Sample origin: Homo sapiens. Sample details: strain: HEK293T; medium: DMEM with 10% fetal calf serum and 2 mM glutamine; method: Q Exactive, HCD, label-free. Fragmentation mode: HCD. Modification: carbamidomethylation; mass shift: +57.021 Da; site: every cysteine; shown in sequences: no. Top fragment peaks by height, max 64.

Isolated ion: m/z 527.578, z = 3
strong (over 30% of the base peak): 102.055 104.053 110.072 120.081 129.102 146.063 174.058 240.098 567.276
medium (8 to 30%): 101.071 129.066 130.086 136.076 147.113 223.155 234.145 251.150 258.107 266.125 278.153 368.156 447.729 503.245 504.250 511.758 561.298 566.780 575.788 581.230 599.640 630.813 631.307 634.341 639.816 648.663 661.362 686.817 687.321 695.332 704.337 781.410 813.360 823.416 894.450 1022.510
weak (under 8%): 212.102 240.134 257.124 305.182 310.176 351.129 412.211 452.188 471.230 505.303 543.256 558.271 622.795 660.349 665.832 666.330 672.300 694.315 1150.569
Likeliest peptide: (ac)-MEQQQAYRPEMK
Probability correct: 0.99
Calculated monoisotopic mass: 1579.7123 Da; Matched intensity: 63%; Cleavages seen: 10 of 11; Protein: Heterogeneous nuclear ribonucleoprotein U-like protein 1 (HNRNPUL1, Q9BUJ2); Position in protein: 131-142; Observed mass: 1579.712 Da; Order not fixed by the main ion series: P9-E10
Annotation: [(101.07, "imm. Q"), (102.06, "imm. E"), (104.05, "imm. M"), (129.10, "y1-18"), (130.09, "y1-17"), (136.08, "imm. Y"), (146.06, "a1"), (147.11, "y1"), (174.06, "b1"), (240.10, "int. EQ-18"), (257.12, "int. QQ"), (258.11, "int. EQ"), (278.15, "y2"), (412.21, "y6^2"), (447.73, "y7^2"), (503.25, "y8-17^2"), (504.25, "y4"), (511.76, "y8^2"), (566.78, "y9-18^2"), (567.28, "y9-17^2"), (575.79, "y9^2"), (630.81, "y10-18^2"), (631.31, "y10-17^2"), (639.82, "y10^2"), (660.35, "y5"), (695.33, "y11-18^2"), (704.34, "y11^2"), (823.42, "y6"), (894.45, "y7"), (1022.51, "y8"), (1150.57, "y9")]
Probably co-isolated: HQEGEIFDTEKEKYEITEQRK (5+), giving b2 266.13, b4 452.19, b5 581.23, y5 661.36, b6 694.32